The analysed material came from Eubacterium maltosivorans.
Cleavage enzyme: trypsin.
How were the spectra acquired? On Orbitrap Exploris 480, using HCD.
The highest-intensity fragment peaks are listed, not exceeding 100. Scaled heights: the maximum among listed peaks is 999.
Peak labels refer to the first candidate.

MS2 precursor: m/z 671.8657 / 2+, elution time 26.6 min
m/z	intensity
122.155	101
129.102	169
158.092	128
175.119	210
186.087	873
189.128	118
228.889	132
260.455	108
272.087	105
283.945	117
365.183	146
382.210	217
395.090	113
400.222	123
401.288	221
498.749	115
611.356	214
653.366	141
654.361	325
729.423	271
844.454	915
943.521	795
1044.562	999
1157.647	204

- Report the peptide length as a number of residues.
  12 residues in total.

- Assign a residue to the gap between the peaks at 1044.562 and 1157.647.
  The observed gap, 113.085, agrees with the residue mass of leucine or isoleucine (L/I), 113.084.

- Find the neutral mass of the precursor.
  By the relation M = (m/z − 1.00728) × 2, M is 1341.717 Da.

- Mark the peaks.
  y1 +R at 175.119; y3 +LI at 401.288; y6 +NVD at 729.423; y7 +D at 844.454; y8 +V at 943.521; y9 +T at 1044.562; y10 +L at 1157.647; b2 +AN at 186.087; b4 +LT at 400.222; b4-H2O at 382.210; a2 at 158.092

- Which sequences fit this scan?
  ANLTVDNVDLIR (fairly high, 90%)

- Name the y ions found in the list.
  y1, y3, y6, y7, y8, y9 and y10.